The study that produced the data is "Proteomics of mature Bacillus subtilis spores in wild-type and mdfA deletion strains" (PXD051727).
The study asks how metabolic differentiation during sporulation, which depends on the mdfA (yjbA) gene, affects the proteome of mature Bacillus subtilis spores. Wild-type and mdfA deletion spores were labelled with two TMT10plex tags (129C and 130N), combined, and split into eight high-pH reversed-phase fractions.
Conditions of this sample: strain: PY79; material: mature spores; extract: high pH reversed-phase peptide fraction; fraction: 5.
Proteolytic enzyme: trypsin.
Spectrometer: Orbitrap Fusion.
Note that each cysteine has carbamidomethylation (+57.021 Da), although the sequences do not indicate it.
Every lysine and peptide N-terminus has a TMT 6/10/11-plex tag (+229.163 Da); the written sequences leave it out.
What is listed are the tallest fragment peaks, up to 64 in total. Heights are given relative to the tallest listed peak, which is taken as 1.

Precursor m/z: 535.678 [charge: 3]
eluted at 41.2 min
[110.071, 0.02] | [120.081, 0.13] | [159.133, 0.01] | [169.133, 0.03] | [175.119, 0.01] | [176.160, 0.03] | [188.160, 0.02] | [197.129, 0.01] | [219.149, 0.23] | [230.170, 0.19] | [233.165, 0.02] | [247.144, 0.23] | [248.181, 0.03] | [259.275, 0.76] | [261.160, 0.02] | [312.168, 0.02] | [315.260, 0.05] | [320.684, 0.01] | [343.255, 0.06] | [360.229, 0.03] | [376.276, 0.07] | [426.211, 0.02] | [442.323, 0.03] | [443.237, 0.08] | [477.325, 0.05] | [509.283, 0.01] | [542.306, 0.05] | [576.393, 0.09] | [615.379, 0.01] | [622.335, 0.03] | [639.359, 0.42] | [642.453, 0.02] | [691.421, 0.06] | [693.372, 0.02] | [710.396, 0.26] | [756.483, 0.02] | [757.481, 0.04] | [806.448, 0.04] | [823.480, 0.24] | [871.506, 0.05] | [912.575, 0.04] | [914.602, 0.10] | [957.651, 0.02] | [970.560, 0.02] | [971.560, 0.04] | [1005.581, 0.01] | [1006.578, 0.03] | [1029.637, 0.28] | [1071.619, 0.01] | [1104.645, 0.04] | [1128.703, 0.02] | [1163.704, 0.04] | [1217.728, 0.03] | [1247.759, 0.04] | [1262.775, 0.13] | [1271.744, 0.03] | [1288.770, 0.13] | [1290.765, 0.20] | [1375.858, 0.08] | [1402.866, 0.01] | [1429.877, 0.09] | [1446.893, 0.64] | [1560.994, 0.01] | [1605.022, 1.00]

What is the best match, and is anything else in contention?
IVKDDVTK
Estimated confidence: very high, 99%
Runners-up: -

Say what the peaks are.
230.170 is tag ion | 315.260 is a1 | 343.255 is b1 | 376.276 is y1 | 442.323 is b2 | 477.325 is y2 | 576.393 is y3 | 615.379 is b7^2+ | 691.421 is y4 | 806.448 is y5 | 914.602 is b4 | 1029.637 is b5 | 1128.703 is b6 | 1163.704 is y6 | 1262.775 is y7 | 1605.022 is p

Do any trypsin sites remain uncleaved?
Yes: after K3 (1 in all).

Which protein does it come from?
Dihydrolipoyllysine-residue acetyltransferase component of acetoin cleaving system (acoC, O31550), residues 146 to 153.

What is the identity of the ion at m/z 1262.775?
You are looking at y7 at m/z 1262.775, which corresponds to the last 7 residues (VKDDVTK), charge 1+.